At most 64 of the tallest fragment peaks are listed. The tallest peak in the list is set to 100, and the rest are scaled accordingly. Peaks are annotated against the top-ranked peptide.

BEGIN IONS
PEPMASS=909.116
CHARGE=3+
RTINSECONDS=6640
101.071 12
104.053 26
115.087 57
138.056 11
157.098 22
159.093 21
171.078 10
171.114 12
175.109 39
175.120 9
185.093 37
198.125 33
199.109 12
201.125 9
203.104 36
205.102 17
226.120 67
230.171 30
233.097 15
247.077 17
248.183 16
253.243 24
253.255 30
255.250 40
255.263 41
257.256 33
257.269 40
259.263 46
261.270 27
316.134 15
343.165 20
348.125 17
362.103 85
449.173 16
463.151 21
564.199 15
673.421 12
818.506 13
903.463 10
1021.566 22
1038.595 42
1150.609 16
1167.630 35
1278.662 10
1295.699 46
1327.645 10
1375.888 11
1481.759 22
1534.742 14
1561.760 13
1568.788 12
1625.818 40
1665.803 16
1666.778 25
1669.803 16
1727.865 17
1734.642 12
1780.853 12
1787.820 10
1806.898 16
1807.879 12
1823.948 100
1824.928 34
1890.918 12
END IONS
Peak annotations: 175.120 = y1, 818.506 = y5, 1038.595 = y7, 1167.630 = y8, 1295.699 = y9, 1481.759 = y10, 1568.788 = y11, 1625.818 = y12, 1823.948 = y14, 203.104 = b2, 449.173 = b4, 564.199 = b5, 673.421 = y4-17, 1021.566 = y7-17, 1150.609 = y8-17, 1278.662 = y9-17, 1806.898 = y14-17, 903.463 = y14-18^2+, 185.093 = b2-18, 316.134 = b3-18, 175.109 = a2, 343.165 = internal PTGS, 348.125 = internal TMD, 362.103 = internal MDD, 463.151 = internal TMDD, 101.071 = Imm-Q, 104.053 = Imm-M, 159.093 = Imm-W, 230.171 = whole tag
Peptide call: TTMDDLPQPTGSWQEGYQAK(tmt)SR
Chance of being right: 99%
Other contenders: none in contention
PTMs: a TMT 6/10/11-plex tag on K20 | Chemical formula: C114[13C]4H182N31[15N]O40S | Monoisotopic mass: 2724.3016 Da | Bonds covered: 12 of 21 | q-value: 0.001 | Source protein: Deltamethrin resistance protein prag01 domain-containing protein (MGAL_10B012472, A0A8B6CSF1) | Precursor neutral mass: 2724.326 Da

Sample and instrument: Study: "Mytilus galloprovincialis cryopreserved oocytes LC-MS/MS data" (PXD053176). Biological source: Mytilus galloprovincialis. Protein extraction, acetone precipitation, TCEP reduction, iodoacetamide alkylation, trypsin digestion, TMT10plex labelling, multiplexing and pre-fractionation into 8 fractions; LC-ESI-MS/MS on an LTQ Orbitrap Elite. Sample conditions: material: oocytes; multiplexed conditions: seawater control, DMSO 1.5 M, ethylene glycol 1.5 M, each cryoprotectant with flash freezing or monitored slow freezing; fraction: 8. Digest: trypsin. Tandem mass spectra were obtained on LTQ Orbitrap Elite.